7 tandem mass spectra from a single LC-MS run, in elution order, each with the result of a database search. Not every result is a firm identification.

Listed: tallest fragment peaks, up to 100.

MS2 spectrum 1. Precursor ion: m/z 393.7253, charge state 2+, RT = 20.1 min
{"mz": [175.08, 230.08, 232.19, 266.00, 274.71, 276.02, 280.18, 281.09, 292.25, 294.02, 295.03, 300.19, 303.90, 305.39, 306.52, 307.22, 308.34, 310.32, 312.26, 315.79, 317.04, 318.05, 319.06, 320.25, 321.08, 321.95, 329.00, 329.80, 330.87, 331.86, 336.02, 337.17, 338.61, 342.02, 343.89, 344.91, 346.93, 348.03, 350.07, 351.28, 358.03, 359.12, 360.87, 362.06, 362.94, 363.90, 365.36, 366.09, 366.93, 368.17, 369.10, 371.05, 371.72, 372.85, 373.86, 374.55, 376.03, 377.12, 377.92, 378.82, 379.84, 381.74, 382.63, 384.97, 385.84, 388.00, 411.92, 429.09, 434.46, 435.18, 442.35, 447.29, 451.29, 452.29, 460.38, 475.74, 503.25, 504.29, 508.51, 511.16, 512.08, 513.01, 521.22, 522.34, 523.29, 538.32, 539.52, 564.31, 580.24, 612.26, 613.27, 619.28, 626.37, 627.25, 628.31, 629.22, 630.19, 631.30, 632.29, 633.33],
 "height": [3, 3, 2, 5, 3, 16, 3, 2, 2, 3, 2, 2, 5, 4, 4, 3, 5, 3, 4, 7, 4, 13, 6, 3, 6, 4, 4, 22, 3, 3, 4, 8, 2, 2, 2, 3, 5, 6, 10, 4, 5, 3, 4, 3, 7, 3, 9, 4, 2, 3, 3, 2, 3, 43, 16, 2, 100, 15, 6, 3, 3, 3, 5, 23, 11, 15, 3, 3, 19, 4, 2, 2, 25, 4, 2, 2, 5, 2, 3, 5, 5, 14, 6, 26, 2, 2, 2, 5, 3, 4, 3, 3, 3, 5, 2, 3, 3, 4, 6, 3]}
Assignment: no confident match
Observed mass: 785.436 Da

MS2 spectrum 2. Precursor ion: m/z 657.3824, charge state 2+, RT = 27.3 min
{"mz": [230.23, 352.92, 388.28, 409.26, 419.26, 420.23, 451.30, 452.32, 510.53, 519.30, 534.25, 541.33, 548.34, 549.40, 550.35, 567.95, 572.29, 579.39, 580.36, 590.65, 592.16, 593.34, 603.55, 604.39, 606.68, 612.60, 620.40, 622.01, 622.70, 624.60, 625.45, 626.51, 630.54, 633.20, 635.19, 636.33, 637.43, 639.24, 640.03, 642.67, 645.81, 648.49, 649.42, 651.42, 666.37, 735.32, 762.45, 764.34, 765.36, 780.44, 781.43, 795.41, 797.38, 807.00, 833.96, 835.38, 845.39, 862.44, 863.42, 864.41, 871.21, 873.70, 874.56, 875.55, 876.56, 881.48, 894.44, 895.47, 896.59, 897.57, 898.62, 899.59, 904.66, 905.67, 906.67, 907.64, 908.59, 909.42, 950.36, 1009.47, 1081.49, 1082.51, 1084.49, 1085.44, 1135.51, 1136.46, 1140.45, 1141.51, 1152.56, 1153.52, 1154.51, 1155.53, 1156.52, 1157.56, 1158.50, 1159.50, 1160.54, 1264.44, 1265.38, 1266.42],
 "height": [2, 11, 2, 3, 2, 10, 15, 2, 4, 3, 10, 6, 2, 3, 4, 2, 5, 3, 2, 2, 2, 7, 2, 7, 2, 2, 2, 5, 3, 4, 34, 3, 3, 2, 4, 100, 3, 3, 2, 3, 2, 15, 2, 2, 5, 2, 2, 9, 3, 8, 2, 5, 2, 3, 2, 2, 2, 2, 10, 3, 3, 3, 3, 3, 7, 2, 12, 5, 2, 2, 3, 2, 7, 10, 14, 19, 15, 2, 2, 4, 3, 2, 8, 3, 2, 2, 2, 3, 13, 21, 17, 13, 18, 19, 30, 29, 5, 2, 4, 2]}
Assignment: no peptide assigned
Observed mass: 1312.750 Da

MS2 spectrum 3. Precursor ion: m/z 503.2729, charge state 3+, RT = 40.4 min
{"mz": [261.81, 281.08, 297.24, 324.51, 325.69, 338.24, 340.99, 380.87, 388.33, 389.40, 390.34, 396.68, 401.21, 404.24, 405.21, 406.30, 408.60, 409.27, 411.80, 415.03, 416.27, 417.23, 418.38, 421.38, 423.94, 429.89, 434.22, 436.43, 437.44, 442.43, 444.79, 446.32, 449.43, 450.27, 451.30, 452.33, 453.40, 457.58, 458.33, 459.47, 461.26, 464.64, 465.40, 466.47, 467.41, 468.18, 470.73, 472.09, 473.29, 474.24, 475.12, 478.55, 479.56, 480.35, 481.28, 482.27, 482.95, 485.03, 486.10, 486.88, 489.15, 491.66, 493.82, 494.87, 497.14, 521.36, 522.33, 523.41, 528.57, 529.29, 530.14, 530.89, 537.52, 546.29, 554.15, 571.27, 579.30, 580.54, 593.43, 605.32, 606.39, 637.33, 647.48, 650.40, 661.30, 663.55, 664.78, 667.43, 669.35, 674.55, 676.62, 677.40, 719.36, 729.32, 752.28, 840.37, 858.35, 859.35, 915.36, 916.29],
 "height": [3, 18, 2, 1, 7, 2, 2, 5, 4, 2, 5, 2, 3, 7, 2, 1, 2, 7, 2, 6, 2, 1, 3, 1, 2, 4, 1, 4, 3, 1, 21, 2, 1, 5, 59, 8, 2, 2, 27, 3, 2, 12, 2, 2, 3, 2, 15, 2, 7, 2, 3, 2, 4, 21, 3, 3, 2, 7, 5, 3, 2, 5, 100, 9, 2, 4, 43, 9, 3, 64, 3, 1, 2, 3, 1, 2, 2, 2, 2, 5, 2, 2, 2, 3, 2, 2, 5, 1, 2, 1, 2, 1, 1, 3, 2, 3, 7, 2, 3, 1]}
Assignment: (tmtpro)-VS(ph)SAEGAAK(tmtpro)
Probability correct: 55%
Next best: (tmtpro)-VSS(ph)AEGAAK(tmtpro) - 45%
The peaks do not settle the modification site.
Observed mass: 1506.797 Da
Peaks accounted for for the leading candidate: b1 (404.24), b1 13C (405.21), b7-H3PO4++ (444.79), y1 (451.30), y1 13C (452.33), b6++ (458.33), precursor-H3PO4+++ (470.73), b2-H3PO4 (473.29), b2-H3PO4 13C (474.24), b8-H3PO4++ (480.35), b7++ (493.82), y2 (522.33), y2 13C (523.41), b8++ (529.29), b2 (571.27), y3 (593.43), y4 (650.40), b4 (729.32), b5 (858.35), b5 13C (859.35), b6 (915.36), b6 13C (916.29)

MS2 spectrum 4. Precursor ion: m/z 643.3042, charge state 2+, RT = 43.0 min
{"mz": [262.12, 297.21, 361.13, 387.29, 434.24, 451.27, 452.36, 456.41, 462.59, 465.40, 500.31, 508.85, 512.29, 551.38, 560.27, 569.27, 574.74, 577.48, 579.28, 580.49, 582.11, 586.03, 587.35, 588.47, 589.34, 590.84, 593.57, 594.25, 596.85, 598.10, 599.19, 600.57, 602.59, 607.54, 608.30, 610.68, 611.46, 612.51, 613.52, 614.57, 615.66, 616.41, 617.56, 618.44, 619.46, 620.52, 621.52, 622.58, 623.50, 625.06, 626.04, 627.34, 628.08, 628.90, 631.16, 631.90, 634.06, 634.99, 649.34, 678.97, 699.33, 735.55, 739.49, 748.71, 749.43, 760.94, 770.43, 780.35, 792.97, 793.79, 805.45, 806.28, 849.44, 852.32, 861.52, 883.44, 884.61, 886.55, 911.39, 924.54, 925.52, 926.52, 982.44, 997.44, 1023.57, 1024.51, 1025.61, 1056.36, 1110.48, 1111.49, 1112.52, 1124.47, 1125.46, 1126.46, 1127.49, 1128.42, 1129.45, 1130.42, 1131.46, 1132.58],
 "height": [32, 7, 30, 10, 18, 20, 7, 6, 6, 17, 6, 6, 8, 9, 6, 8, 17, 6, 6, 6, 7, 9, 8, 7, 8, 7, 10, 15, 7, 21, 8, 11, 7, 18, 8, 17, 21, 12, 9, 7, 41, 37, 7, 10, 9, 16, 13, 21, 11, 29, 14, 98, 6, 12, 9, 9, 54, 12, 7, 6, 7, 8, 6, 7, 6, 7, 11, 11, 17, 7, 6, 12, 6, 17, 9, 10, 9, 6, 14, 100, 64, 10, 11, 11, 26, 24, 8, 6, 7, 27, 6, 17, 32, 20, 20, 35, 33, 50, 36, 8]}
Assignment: (tmtpro)-EWC(cam)MAER
Probability correct: 70%
Next best: nothing close
Observed mass: 1284.594 Da
Peaks accounted for: b1 (434.24), b2 (620.52), precursor-H2O++ (634.06), y5-NH3 (649.34), b3 (780.35), y6 (852.32), b4 (911.39), b5 (982.44), b6 (1111.49), b6 13C (1112.52)

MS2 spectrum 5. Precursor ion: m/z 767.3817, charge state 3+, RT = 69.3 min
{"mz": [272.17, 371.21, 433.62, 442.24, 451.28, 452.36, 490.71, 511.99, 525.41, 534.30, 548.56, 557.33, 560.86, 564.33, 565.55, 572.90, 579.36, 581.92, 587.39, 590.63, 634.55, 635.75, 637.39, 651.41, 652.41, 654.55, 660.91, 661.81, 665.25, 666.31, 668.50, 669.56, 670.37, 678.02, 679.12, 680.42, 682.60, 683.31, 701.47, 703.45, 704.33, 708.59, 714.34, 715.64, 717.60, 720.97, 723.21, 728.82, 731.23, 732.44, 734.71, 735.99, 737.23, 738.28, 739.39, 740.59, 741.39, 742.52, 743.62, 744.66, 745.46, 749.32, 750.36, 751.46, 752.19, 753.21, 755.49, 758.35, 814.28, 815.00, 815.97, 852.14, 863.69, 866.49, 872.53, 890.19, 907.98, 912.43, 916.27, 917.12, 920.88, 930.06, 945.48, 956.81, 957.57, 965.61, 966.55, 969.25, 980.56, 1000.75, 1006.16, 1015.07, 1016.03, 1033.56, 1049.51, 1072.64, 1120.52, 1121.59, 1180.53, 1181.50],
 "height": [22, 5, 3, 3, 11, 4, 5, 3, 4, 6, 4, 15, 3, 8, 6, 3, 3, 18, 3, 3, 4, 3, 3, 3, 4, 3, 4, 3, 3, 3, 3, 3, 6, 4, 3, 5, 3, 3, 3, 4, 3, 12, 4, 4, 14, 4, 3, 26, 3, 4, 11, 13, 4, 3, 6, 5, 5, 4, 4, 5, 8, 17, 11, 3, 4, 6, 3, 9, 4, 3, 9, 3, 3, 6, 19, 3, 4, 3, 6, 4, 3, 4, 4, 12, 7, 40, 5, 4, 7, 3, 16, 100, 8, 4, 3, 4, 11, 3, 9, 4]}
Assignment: (tmtpro)-AGMSSNQSISS(ph)PVLDAVPR
Probability correct: 95%
Next best: nothing close
PTMs: a TMTpro tag on the N-terminus and phosphorylation on S11 | Observed mass: 2299.123 Da
Peaks accounted for: y2 (272.17), y3 (371.21), y4 (442.24), y5 (557.33), b3 (564.33), b9-H2O++ (581.92), b4 (651.41), y6 (670.37), b12-H3PO4++ (717.60), precursor-H3PO4+++ (734.71), b13++ (815.97), y8 (866.49), b14++ (872.53), b16++ (965.61), b7 (980.56), b17-H2O++ (1006.16), b17++ (1015.07), y9 (1033.56), b8-H2O (1049.51), y10 (1120.52), y10 13C (1121.59), b9 (1180.53), b9 13C (1181.50)

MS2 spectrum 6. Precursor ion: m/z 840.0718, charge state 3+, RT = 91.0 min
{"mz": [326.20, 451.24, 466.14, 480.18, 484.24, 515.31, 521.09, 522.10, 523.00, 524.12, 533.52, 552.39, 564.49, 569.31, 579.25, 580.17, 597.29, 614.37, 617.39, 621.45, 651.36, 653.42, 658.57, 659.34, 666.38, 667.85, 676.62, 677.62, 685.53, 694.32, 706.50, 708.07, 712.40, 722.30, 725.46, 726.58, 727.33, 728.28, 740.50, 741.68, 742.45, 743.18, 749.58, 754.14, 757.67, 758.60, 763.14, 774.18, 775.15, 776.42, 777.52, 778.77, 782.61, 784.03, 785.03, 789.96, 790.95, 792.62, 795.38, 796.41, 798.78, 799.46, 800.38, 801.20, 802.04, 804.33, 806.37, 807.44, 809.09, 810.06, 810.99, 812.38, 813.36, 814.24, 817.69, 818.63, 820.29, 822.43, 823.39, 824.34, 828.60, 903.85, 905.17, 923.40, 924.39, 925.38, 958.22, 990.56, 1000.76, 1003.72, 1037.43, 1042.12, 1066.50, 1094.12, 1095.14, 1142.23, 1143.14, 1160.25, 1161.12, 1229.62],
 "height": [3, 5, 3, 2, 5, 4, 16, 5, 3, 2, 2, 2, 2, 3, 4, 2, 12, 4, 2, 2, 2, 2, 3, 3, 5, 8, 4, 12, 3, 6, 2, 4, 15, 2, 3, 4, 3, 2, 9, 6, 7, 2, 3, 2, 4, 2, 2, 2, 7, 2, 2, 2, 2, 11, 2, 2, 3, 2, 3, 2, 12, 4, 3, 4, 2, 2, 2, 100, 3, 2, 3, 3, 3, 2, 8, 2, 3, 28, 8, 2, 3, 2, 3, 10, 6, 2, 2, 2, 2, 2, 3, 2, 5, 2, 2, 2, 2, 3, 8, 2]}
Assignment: unidentified
Observed mass: 2517.194 Da

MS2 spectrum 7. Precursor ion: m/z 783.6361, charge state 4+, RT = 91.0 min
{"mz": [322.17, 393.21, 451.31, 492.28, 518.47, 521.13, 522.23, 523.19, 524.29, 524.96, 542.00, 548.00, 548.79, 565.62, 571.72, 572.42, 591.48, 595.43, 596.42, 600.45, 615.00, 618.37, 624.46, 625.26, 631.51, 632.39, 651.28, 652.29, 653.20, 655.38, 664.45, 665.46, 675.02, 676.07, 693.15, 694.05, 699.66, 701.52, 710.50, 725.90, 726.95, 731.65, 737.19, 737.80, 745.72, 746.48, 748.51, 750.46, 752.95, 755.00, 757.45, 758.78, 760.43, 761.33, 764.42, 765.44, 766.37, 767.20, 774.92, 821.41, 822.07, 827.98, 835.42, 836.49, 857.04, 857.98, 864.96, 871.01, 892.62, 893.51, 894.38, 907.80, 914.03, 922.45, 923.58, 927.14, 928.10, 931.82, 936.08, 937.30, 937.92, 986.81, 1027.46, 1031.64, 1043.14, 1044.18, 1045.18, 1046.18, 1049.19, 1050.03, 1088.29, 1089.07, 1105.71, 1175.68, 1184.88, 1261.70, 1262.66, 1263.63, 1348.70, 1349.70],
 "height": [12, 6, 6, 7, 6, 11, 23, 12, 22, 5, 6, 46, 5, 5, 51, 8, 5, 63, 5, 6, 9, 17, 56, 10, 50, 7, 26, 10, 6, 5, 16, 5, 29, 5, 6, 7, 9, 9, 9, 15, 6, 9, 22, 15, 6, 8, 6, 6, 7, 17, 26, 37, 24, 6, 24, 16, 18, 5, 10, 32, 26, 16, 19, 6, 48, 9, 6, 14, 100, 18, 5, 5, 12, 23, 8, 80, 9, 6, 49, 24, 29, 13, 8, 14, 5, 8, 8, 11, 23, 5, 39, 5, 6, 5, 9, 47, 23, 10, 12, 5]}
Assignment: (tmtpro)-RLS(ph)LESEGAGEGAAASPELSALEEAFR
Probability correct: 55%
Next best: (tmtpro)-RLSLES(ph)EGAGEGAAASPELSALEEAFR - 45%
The peaks do not settle the modification site.
Observed mass: 3130.515 Da
Peaks accounted for for the leading candidate: y2 (322.17), y3 (393.21), b5++ (492.28), y4 (522.23), b7++ (600.45), y11++ (631.51), y5 (651.28), y5 13C (652.29), b9++ (664.45), y12++ (675.02), y13-H2O++ (701.52), y13++ (710.50), b11++ (757.45), precursor-H3PO4++++ (758.78), y6 (764.42), b13++ (821.41), y7 (835.42), b14++ (857.04), b15++ (892.62), y8 (922.45), y8 13C (923.58), b16-H2O++ (927.14), b16++ (936.08), y21++ (1031.64), b18++ (1049.19), b19++ (1105.71), b21++ (1184.88), y11 (1261.70), y11 13C (1262.66), y12 (1348.70), y12 13C (1349.70)

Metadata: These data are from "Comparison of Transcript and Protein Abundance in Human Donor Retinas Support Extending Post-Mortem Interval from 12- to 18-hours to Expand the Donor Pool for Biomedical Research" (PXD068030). The sample is from Homo sapiens. Conditions of this sample: material: retina (macular punch inferior to fovea); mixed in multiplex: post-mortem interval 12 h and 18 h, 7 donors; fraction: high pH fraction 20% acetonitrile. Digestion enzyme: trypsin. The mass spectrometer used was Orbitrap Eclipse, with CID as the fragmentation method. The fragment scans are low resolution (about ±0.5 m/z).